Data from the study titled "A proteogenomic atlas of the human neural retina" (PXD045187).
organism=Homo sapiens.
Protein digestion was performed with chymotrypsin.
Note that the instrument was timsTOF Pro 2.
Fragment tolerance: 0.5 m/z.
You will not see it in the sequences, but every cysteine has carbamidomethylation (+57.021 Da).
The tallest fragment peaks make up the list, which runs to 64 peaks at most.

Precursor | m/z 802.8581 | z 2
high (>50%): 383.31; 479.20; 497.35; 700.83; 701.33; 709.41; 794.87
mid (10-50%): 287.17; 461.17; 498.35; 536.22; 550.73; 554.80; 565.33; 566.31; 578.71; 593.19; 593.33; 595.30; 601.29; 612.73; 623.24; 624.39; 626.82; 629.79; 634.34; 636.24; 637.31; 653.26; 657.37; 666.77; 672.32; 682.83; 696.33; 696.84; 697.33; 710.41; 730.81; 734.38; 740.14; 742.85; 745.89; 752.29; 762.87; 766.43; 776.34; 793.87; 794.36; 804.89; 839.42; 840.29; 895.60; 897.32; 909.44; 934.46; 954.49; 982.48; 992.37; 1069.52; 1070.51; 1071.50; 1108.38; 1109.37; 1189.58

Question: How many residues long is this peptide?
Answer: Residue count: 15.

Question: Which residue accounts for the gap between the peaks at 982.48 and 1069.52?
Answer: Here the gap is 87.04, a match for serine (S) with its residue mass of 87.03.

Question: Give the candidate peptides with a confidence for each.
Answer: RLINPDGSESGCGGW (0.99)

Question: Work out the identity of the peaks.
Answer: [(479.20, "y4"), (536.22, "y5"), (623.24, "y6"), (752.29, "y7"), (839.42, "y8"), (1108.38, "y11"), (383.31, "b3"), (497.35, "b4"), (709.41, "b6"), (766.43, "b7"), (982.48, "b9"), (1069.52, "b10"), (700.83, "b14++"), (461.17, "y4-H2O"), (954.49, "a9"), (793.87, "precursor-H2O++"), (498.35, "b4 isotope"), (710.41, "b6 isotope"), (1070.51, "b10 isotope"), (1109.37, "y11 isotope")]

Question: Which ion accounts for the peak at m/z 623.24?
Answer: For m/z 623.24, the assignment is y6: the last 6 residues (SGCGGW), charge 1+.

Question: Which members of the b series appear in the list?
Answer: b3, b4, b6, b7, b9, b10 and b14.

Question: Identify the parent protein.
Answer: N-acetyl-D-glucosamine kinase (NAGK, Q9UJ70), residues 132 to 146.

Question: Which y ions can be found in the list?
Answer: y4, y5, y6, y7, y8 and y11.